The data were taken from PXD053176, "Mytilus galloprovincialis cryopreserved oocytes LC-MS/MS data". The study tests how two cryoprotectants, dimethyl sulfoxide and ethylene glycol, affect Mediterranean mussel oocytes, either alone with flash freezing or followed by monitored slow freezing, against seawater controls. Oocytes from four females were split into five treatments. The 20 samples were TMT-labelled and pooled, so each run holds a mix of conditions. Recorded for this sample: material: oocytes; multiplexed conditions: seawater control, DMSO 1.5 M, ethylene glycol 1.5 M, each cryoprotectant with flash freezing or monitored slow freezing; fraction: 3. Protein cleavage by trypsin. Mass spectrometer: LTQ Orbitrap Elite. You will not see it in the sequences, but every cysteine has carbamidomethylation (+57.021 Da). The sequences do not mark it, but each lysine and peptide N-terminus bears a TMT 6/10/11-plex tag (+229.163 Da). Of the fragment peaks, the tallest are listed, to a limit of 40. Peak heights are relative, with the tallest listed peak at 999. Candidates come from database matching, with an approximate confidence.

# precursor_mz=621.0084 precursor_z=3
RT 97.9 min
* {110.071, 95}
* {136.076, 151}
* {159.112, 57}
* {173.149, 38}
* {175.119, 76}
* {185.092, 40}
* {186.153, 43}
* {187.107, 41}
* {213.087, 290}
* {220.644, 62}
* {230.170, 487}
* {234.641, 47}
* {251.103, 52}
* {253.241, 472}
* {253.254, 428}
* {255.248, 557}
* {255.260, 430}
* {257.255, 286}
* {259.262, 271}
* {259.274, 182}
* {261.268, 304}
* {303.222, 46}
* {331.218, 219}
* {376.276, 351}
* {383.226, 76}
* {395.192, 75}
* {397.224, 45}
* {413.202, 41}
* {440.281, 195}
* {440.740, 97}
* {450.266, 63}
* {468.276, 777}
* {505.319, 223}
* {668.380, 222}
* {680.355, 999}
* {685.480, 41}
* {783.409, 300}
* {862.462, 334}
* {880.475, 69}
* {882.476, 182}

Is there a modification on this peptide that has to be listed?
The answer is no.

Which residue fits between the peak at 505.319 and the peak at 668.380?
The two peaks differ by 163.061; this matches tyrosine (Y), residue mass 163.063.

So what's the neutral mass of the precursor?
1860.003 Da, from (m/z − 1.00728) × 3.

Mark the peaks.
110.071	imm H
136.076	imm Y
159.112	SV-CO internal
185.092	PD-CO internal
187.107	SV internal
213.087	PD internal
230.170	intact tag
234.641	b2²⁺
303.222	a1
331.218	b1
376.276	y1
397.224	b5²⁺
413.202	PDIS internal
440.281	a2
440.740	b6²⁺
450.266	b2-H2O
468.276	b2
505.319	y2
668.380	y3
680.355	b4
783.409	y4
862.462	b6-H2O
880.475	b6
882.476	y5

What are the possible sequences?
THPDISVVDYEK
How sure: almost certain, 99%
Other contenders: -

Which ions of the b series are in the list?
b1, b2, b4, b5 and b6.